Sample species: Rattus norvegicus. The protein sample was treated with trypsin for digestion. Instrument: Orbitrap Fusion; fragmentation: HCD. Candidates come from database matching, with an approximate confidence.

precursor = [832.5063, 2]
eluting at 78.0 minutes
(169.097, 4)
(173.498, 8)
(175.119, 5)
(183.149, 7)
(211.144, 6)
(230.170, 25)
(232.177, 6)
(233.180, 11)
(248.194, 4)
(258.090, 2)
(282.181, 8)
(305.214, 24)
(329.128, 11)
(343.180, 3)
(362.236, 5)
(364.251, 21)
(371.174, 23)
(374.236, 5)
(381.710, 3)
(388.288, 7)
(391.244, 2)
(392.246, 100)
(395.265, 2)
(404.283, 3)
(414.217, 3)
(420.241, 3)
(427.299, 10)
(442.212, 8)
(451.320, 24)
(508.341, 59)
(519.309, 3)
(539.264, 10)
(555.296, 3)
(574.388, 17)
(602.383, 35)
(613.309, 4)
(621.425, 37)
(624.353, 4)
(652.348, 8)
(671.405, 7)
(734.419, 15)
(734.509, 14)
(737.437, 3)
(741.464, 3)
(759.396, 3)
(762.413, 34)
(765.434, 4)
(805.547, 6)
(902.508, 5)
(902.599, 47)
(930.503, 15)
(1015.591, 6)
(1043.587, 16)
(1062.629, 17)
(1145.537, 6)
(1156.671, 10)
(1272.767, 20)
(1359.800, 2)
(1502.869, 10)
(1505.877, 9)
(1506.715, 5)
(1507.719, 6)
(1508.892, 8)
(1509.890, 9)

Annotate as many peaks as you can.
- 451.32: y1+
- 508.34: y2+
- 621.43: y3+
- 734.51: y4+
- 805.55: y5+
- 902.60: y6+
- 1062.63: y7+
- 1272.77: y9+
- 392.25: b1+
- 602.38: b3+
- 762.41: b4+
- 930.50: b6+
- 1043.59: b7+
- 1156.67: b8+
- 364.25: a1+
- 574.39: a3+
- 734.42: a4+
- 902.51: a6+
- 1015.59: a7+
- 169.10: int(PA)
- 183.15: int(PI-CO)
- 211.14: int(PI)
- 258.09: int(C[+57.0215]P)
- 282.18: int(PAL)
- 329.13: int(C[+57.0215]PA)
- 371.17: int(PIC[+57.0215])
- 395.27: int(PALL)
- 442.21: int(IC[+57.0215]PA)
- 539.26: int(PIC[+57.0215]PA)
- 652.35: int(PIC[+57.0215]PAL)
- 305.21: cleaved tag

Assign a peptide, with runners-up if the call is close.
[+304.2071]-SPIC[+57.0215]PALLGK[+304.2071], almost certain

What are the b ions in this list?
b1, b3, b4, b6, b7 and b8.